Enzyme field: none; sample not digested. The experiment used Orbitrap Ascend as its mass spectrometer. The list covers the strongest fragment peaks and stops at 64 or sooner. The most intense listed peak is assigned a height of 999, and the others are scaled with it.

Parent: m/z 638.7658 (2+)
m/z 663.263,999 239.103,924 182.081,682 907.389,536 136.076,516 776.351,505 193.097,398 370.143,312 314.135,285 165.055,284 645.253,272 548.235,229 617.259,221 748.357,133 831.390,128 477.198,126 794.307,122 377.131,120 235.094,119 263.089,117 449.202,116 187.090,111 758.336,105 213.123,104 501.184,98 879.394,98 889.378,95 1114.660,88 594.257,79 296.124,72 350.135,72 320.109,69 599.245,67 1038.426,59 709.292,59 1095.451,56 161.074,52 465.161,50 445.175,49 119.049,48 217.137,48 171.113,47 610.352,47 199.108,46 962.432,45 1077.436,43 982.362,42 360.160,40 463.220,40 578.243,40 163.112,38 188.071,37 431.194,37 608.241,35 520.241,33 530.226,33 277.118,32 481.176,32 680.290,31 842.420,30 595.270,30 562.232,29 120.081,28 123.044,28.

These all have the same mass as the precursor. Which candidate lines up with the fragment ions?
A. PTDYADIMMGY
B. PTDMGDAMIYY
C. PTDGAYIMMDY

(A)
The matched b and y ions number 13 for A, 5 for B and 4 for C.

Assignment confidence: confident
Explained peaks:
663.263 b6
239.103 y2
182.081 y1
907.389 b8
136.076 imm Y
776.351 b7
370.143 y3
314.135 b3
645.253 b6-H2O
548.235 b5
477.198 b4
235.094 int. MM-CO
263.089 int. MM
449.202 a4
758.336 b7-H2O
501.184 y4
879.394 a8
889.378 b8-H2O
296.124 b3-H2O
350.135 int. DYA
320.109 int. MMG
1038.426 b9
1095.451 b10
465.161 int. DYAD
171.113 a2
199.108 b2
1077.436 b10-H2O
360.160 int. DIM
463.220 int. YADI
431.194 int. ADIM
520.241 a5
530.226 b5-H2O